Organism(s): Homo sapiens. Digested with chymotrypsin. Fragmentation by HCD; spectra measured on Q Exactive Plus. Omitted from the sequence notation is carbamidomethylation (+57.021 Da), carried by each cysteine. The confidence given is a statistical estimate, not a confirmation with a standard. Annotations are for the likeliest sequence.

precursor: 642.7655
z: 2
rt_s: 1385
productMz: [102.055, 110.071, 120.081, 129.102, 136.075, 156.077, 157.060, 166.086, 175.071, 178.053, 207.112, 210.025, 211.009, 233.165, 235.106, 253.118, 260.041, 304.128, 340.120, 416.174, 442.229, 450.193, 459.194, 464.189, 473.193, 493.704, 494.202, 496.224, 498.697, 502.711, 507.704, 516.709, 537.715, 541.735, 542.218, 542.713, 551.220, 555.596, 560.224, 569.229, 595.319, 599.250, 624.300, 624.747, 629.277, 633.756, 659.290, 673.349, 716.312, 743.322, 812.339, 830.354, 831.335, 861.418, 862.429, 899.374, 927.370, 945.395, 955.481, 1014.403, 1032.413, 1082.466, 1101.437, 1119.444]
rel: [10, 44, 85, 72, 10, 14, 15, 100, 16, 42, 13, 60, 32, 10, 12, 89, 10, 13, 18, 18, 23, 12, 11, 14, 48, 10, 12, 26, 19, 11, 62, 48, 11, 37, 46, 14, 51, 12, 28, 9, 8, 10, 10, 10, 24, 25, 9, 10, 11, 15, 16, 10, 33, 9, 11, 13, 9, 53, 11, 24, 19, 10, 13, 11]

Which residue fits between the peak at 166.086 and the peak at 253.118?
Difference 87.032, in line with serine (S) (residue mass 87.032).

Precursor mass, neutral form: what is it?
Taking the proton mass 1.00728 off the m/z and then multiplying by 2 gives 1283.516 Da.

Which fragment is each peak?
* 110.071 = immonium H
* 120.081 = immonium F
* 136.075 = immonium Y
* 166.086 = y1
* 175.071 = a2
* 235.106 = y2-H2O
* 253.118 = y2
* 340.120 = b3
* 416.174 = b7²⁺
* 464.189 = b9-H2O²⁺
* 473.193 = b9²⁺
* 496.224 = b4
* 507.704 = b10-H2O²⁺
* 516.709 = b10²⁺
* 541.735 = y10²⁺
* 560.224 = b11²⁺
* 599.250 = y11²⁺
* 633.756 = prec-H2O²⁺
* 659.290 = b5
* 716.312 = b6
* 831.335 = b7
* 927.370 = b9-H2O
* 1014.403 = b10-H2O
* 1032.413 = b10
* 1082.466 = y10
* 1101.437 = b11-H2O
* 1119.444 = b11

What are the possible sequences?
SDHRYGDGGSSF - 99%